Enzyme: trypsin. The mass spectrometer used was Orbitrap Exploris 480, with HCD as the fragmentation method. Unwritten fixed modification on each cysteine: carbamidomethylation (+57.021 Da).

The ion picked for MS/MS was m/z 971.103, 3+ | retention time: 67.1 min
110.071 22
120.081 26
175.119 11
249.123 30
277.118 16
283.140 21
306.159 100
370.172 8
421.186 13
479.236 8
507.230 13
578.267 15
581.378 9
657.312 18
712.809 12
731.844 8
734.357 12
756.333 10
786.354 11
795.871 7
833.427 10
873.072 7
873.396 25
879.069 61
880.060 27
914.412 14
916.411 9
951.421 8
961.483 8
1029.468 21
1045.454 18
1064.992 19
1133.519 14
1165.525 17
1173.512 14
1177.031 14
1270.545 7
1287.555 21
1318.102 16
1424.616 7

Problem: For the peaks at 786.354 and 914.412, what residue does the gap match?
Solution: The difference is 128.058, which corresponds to glutamine (Q), residue mass 128.059.

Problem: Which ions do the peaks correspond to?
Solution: 175.119 (y1), 306.159 (y2), 421.186 (y3), 657.312 (y5), 786.354 (y6), 914.412 (y7), 1045.454 (y8), 1173.512 (y9), 1287.555 (y10), 1424.616 (y11), 712.809 (y11^2), 756.333 (y12^2), 951.421 (y15^2), 1029.468 (y17^2), 1064.992 (y18^2), 1133.519 (y19^2), 1177.031 (y20^2), 1318.102 (y23^2), 879.069 (y23^3), 277.118 (b2), 249.123 (a2), 283.140 (internal-PGQ), 370.172 (internal-PGQS), 507.230 (internal-PGQSH), 578.267 (internal-PGQSHA), 110.071 (Imm-H), 120.081 (Imm-F)

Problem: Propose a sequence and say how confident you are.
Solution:
#1 FEPGQSHAGVVQYSHNQMQEHVDMR	0.99